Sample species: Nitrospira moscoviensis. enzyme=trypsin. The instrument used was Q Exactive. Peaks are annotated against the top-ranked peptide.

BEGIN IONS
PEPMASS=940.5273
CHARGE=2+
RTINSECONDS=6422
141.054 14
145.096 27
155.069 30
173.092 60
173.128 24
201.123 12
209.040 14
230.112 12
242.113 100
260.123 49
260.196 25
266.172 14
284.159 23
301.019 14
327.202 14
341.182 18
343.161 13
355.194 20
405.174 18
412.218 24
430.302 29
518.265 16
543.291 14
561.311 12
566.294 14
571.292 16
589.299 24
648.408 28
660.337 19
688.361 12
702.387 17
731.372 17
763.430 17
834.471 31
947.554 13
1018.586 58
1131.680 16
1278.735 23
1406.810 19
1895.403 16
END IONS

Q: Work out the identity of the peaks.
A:
- 145.096: a2
- 173.092: b2
- 173.128: int SI-CO
- 201.123: int SI
- 230.112: int TGA
- 242.113: b3-H2O
- 260.123: b3
- 260.196: y2
- 355.194: b4-H2O
- 405.174: int ADAF
- 430.302: y4
- 648.408: y6
- 731.372: b8-H2O
- 763.430: y7
- 834.471: y8
- 947.554: y9
- 1018.586: y10
- 1131.680: y11
- 1278.735: y12
- 1406.810: y14

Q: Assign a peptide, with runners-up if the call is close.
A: TASITGAFIALADAFAVLK
Estimated confidence: 0.99

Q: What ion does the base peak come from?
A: m/z 242.113 is identified as b3-H2O, representing the first 3 residues (TAS), charge 1+ after loss of water.

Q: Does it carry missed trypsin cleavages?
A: None present.

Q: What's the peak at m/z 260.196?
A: m/z 260.196 is due to y2, that is, the last 2 residues (LK), charge 1+.